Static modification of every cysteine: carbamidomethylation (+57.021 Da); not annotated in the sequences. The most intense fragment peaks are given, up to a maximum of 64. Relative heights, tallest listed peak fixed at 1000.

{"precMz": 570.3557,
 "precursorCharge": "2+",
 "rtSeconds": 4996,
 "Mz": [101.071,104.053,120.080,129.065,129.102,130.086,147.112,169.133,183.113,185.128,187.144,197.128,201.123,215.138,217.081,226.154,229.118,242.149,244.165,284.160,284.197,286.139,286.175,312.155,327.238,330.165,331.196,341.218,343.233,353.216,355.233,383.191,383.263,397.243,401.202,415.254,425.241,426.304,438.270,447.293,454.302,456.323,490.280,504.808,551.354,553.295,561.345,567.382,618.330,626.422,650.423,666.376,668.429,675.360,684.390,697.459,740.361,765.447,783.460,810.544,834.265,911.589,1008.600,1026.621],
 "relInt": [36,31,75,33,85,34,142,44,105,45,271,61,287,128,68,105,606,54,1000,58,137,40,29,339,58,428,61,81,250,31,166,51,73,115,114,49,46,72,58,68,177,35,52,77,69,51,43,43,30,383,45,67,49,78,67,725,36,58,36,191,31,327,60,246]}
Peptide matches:
* IDTLAGLIVPK [almost certain]
Chemical formula: C53H94N12O15; Calculated monoisotopic mass: 1138.6962 Da; Precursor mass error: +0.6 ppm; Share of listed intensity explained: 81%; Cleavages seen: 9 of 10; Precursor neutral mass: 1138.697 Da
Peaks accounted for: {"y2": 244.165, "y7": 697.459, "b2": 229.118, "b3": 330.165, "y6": 626.422, "b3-H2O": 312.155, "y9": 911.589, "a2": 201.123, "internal-TL-CO": 187.144, "y3": 343.233, "y10": 1026.621, "y8": 810.544, "internal-LAGL": 355.233, "y1": 147.112, "internal-GLI": 284.197, "internal-TL": 215.138, "internal-DTLA": 401.202, "y2-H2O": 226.154, "y1-H2O": 129.102, "y10-H2O++": 504.808, "internal-GLIV": 383.263, "y9-H2O++": 447.293, "internal-DT": 217.081, "b7-H2O": 666.376, "b7": 684.390, "internal-VP": 197.128, "y10-H2O": 1008.600, "internal-LAG": 242.149, "b6-H2O": 553.295, "b4-H2O": 425.241, "internal-LA": 185.128, "internal-VP-CO": 169.133, "prec-H2O++": 561.345, "internal-AG-CO": 101.071, "y1-NH3": 130.086, "internal-AG": 129.065, "internal-TLA": 286.175}

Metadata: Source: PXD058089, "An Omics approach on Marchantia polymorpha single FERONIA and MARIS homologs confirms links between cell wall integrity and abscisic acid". The analysed material came from Marchantia polymorpha. Sample conditions: run type: fraction series; material: thallus with rhizoids; pooled conditions: Tak-1, Tak-2, Mpfer-1, Mpmri-1; extract: strong cation exchange fractionation; fraction: SCX fraction 7. The protease here was trypsin. Instrument: Q Exactive Plus, HCD.